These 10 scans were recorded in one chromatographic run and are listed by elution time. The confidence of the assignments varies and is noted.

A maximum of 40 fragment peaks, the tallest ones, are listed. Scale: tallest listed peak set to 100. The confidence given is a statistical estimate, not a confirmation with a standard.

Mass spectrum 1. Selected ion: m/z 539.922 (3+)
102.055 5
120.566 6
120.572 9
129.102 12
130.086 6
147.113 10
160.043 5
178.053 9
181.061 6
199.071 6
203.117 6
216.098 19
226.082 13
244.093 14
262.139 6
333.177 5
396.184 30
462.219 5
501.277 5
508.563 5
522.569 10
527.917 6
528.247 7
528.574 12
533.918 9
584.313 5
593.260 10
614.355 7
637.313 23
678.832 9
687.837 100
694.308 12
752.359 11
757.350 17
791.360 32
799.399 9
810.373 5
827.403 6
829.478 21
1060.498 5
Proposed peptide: NETGRPATPTMEADK, 0.99
Molecular formula: C65H108N20O26S | Matched intensity: 70% | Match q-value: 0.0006
Fragment annotation: 147.11 y1 +K, 262.14 y2 +D, 333.18 y3 +A, 462.22 y4 +E, 593.26 y5 +M, 694.31 y6 +T, 791.36 y7 +P, 396.18 y7++, 1060.50 y10 +PAT, 637.31 y12++ +GR, 687.84 y13++ +T, 752.36 y14++ +E, 244.09 b2 +NE, 827.40 b8, 129.10 y1-H2O, 130.09 y1-NH3, 678.83 y13-H2O++, 226.08 b2-H2O, 810.37 b8-NH3, 216.10 a2, 533.92 precursor-H2O+++, 102.06 imm. E

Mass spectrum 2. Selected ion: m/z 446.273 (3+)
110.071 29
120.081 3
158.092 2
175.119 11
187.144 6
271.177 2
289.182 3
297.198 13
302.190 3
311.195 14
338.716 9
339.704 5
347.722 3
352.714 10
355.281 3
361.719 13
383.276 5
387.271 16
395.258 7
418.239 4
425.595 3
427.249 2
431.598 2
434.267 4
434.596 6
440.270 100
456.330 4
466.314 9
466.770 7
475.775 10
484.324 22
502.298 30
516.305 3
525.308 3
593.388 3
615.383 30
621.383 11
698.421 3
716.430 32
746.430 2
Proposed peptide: RLITHTLDVIR, 0.99
Molecular formula: C59H105N19O16 | Matched intensity: 85% | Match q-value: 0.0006
Fragment annotation: 175.12 y1 +R, 387.27 y3 +VI, 502.30 y4 +D, 615.38 y5 +L, 716.43 y6 +T, 427.25 y7++ +H, 383.28 b3 +RLI, 484.32 b4 +T, 621.38 b5 +H, 311.20 b5++, 361.72 b6++ +T, 475.78 b8++ +LD, 525.31 b9++ +V, 158.09 y1-NH3, 271.18 y2-NH3, 698.42 y6-H2O, 418.24 y7-H2O++, 466.31 b4-H2O, 302.19 b5-H2O++, 352.71 b6-H2O++, 466.77 b8-H2O++, 516.31 b9-H2O++, 355.28 a3, 456.33 a4, 593.39 a5, 440.27 precursor-H2O+++, 110.07 imm. H

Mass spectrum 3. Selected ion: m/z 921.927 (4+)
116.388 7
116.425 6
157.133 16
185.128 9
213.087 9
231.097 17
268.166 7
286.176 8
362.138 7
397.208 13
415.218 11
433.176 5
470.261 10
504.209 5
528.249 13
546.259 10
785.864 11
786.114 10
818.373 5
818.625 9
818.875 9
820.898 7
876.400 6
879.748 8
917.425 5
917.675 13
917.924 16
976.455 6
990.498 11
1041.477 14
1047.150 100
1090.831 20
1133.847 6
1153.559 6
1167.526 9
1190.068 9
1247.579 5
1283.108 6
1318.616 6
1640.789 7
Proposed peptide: ALTEMPDYQAADERPNNQPTTSTYGTANTENRK, 0.90
Molecular formula: C152H238N46O59S | Matched intensity: 78% | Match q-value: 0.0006
Fragment annotation: 990.50 y9, 1153.56 y10 +Y, 1640.79 y15, 820.90 y15++, 1190.07 y21++, 1247.58 y22++ +D, 1283.11 y23++ +A, 1318.62 y24++ +A, 976.46 y26+++ +YQ, 1047.15 y28+++ +PD, 1090.83 y29+++ +M, 1133.85 y30+++ +E, 1167.53 y31+++ +T, 185.13 b2 +AL, 286.18 b3 +T, 415.22 b4 +E, 546.26 b5 +M, 268.17 b3-H2O, 397.21 b4-H2O, 528.25 b5-H2O, 157.13 a2, 917.43 precursor-H2O++++, 917.68 precursor-NH3++++, 213.09 internal-PD, 231.10 internal-TE, 362.14 internal-TEM, 504.21 internal-PDYQ, 917.92 precursor-NH3++++ isotope

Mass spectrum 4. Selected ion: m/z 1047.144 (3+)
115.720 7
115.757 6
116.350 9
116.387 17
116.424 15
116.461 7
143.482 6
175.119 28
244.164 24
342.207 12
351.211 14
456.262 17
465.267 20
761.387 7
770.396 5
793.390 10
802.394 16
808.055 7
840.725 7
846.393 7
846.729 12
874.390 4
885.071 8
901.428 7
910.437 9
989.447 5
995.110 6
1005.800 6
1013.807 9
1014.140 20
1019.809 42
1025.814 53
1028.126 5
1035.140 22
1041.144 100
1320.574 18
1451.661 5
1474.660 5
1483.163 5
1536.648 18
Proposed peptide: ALTSDDDRPYADTDSM[+15.9949]PEVDLDVDRRR, 0.90
Molecular formula: C127H203N39O52S | Matched intensity: 62% | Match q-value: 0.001
Fragment annotation: 175.12 y1 +R, 244.16 y3++ +RR, 351.21 y5++ +VD, 465.27 y7++ +LD, 802.39 y13++, 910.44 y15++ +TD, 874.39 b8, 1320.57 b12, 1536.65 b14 +TD, 1483.16 b26++, 342.21 y5-H2O++, 456.26 y7-H2O++, 770.40 y13-CH4SO++, 793.39 y13-H2O++, 901.43 y15-H2O++, 1474.66 b26-NH3++, 846.39 a8, 1025.81 precursor-CH4SO+++, 1041.14 precursor-H2O+++

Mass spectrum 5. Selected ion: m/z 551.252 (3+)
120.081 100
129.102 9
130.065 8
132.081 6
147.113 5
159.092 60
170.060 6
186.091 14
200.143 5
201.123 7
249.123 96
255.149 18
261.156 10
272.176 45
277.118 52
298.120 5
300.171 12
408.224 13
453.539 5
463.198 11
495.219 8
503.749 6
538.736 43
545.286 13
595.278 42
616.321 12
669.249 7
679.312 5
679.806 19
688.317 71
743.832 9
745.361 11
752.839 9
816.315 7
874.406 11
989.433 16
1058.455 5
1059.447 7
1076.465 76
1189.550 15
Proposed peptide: FEWLSDEEAHFNK, 0.99
Molecular formula: C76H102N18O24 | Matched intensity: 90% | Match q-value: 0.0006
Fragment annotation: 147.11 y1 +K, 261.16 y2 +N, 408.22 y3 +F, 545.29 y4 +H, 616.32 y5 +A, 745.36 y6 +E, 874.41 y7 +E, 989.43 y8 +D, 495.22 y8++, 1076.47 y9 +S, 538.74 y9++, 1189.55 y10 +L, 595.28 y10++, 688.32 y11++ +W, 752.84 y12++ +E, 277.12 b2 +FE, 463.20 b3 +W, 129.10 y1-H2O, 1058.46 y9-H2O, 1059.45 y9-NH3, 679.31 y11-H2O++, 679.81 y11-NH3++, 743.83 y12-H2O++, 249.12 a2, 201.12 internal-LS, 272.18 internal-WL-CO, 300.17 internal-WL, 120.08 imm. F, 159.09 imm. W

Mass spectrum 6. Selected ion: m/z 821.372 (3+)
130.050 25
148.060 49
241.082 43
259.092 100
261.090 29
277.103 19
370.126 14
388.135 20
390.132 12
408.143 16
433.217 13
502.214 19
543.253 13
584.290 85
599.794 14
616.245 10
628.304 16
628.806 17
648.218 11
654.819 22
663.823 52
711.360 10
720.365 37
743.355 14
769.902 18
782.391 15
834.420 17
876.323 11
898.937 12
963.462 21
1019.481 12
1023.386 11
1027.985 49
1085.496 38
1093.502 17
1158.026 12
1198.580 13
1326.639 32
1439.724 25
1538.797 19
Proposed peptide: GRGAGGQPTTSDLGAIVEEEEMEE, 0.99
Molecular formula: C99H160N28O43S | Matched intensity: 91% | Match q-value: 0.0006
Fragment annotation: 148.06 y1 +E, 277.10 y2 +E, 408.14 y3 +M, 1023.39 y8, 584.29 b7, 782.39 b9 +PT, 1085.50 b12 +TSD, 543.25 b12++, 1198.58 b13 +L, 599.79 b13++, 628.30 b14++ +G, 1326.64 b15 +A, 663.82 b15++, 1439.72 b16 +I, 720.37 b16++, 1538.80 b17 +V, 769.90 b17++, 834.42 b18++ +E, 898.94 b19++ +E, 963.46 b20++ +E, 1027.99 b21++ +E, 1093.50 b22++ +M, 1158.03 b23++ +E, 130.05 y1-H2O, 259.09 y2-H2O, 390.13 y3-H2O, 648.22 y5-H2O, 433.22 b10-H2O++, 654.82 b15-H2O++, 711.36 b16-H2O++, 261.09 internal-EM, 370.13 internal-EEE-H2O, 388.14 internal-EEE, 502.21 internal-PTTSD, 628.81 b14++ isotope

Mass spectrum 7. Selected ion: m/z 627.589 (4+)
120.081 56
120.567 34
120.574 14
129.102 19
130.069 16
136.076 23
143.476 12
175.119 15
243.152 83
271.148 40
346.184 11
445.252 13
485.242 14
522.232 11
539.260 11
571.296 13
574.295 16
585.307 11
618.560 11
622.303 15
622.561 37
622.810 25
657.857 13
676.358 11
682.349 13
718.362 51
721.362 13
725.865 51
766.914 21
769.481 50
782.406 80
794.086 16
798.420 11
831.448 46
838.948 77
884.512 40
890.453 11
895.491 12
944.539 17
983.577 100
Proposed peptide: TRNAQFIIISLRNQMFEVGNR, 0.99
Molecular formula: C109H179N35O31S | Matched intensity: 44% | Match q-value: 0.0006
Fragment annotation: 175.12 y1 +R, 346.18 y3 +GN, 445.25 y4 +V, 574.30 y5 +E, 721.36 y6 +F, 682.35 y11++, 725.87 y12++ +S, 782.41 y13++ +I, 838.95 y14++ +I, 895.49 y15++ +I, 571.30 b5, 718.36 b6 +F, 831.45 b7 +I, 944.54 b8 +I, 120.57 b2-H2O++, 120.08 imm. F

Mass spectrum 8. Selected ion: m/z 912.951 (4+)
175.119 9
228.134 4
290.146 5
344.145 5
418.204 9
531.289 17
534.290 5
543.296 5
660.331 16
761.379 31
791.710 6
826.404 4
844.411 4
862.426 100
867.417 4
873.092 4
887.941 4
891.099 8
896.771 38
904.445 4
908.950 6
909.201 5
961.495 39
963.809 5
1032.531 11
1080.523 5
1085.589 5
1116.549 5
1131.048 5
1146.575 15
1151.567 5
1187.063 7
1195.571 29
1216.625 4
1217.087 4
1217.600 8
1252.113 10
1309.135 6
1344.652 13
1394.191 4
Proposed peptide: VDELKGTLQTMMAENIRDNTELNAVTTELQDR, 0.99
Molecular formula: C150H254N44O57S2 | Matched intensity: 88% | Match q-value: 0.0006
Fragment annotation: 175.12 y1 +R, 290.15 y2 +D, 418.20 y3 +Q, 531.29 y4 +L, 660.33 y5 +E, 761.38 y6 +T, 862.43 y7 +T, 961.50 y8 +V, 1032.53 y9 +A, 1146.58 y10 +N, 1151.57 y20++, 1217.09 y21++ +M, 344.15 b3 +VDE, 1085.59 b10, 543.30 b10++, 1216.63 b11 +M, 887.94 b16++, 1080.52 b19++ +RDN, 1131.05 b20++ +T, 1195.57 b21++ +E, 1252.11 b22++ +L, 1309.14 b23++ +N, 873.09 b23+++, 1344.65 b24++ +A, 896.77 b24+++, 1394.19 b25++ +V, 844.41 y7-H2O, 534.29 b10-H2O++, 1187.06 b21-NH3++, 228.13 internal-NI

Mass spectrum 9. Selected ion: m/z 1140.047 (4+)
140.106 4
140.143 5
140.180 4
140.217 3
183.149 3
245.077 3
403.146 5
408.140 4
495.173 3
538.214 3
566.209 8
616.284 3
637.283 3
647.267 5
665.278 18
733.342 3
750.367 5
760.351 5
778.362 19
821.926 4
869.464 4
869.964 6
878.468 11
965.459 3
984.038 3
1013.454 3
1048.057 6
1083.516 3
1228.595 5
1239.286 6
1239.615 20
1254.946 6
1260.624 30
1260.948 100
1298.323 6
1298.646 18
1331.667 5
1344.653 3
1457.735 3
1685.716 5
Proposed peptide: ASDEYVLPPLEANDLDEHLIGKLPIEPNEM[+15.9949]DQTLANM[+15.9949]FDK, 0.60; or something else, 0.40
Fragment annotation: 1083.52 y9, 1685.72 y14, 403.15 b4, 566.21 b5 +Y, 665.28 b6 +V, 778.36 b7 +L, 647.27 b6-H2O, 760.35 b7-H2O, 538.21 a5, 637.28 a6, 750.37 a7, 408.14 internal-DEY, 495.17 internal-SDEY

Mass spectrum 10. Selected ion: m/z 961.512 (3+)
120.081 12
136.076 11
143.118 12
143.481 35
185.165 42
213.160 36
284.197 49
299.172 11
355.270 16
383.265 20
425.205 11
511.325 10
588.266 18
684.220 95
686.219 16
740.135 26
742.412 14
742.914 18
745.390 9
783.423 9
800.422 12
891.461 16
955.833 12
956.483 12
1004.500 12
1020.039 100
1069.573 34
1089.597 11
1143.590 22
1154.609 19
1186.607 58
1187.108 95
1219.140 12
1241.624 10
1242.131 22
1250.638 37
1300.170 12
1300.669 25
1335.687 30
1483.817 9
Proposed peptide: LVAVQSM[+15.9949]VPLETDVRLLSDIVYYDK, 0.90
Molecular formula: C130H212N30O41S | Matched intensity: 73% | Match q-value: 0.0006
Fragment annotation: 425.21 y3 +YDK, 588.27 y4 +Y, 800.42 y6 +IV, 1483.82 y12, 742.41 y12++, 1020.04 y17++, 1069.57 y18++ +V, 1186.61 y20++ +SM[+15.9949], 1250.64 y21++ +Q, 1300.17 y22++ +V, 1335.69 y23++ +A, 213.16 b2 +LV, 284.20 b3 +A, 383.27 b4 +V, 511.33 b5 +Q, 745.39 b7 +SM[+15.9949], 1154.61 y20-CH4SO++, 1241.62 y21-H2O++, 1242.13 y21-NH3++, 1089.60 b20-H2O++, 185.17 a2, 355.27 a4, 955.83 precursor-NH3+++, 299.17 internal-AVQ, 136.08 imm. Y, 742.91 y12++ isotope, 1187.11 y20++ isotope, 1300.67 y22++ isotope

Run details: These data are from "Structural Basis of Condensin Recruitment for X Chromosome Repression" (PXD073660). Sample species: Caenorhabditis elegans. Digested with trypsin. For these measurements the instrument was Orbitrap Ascend.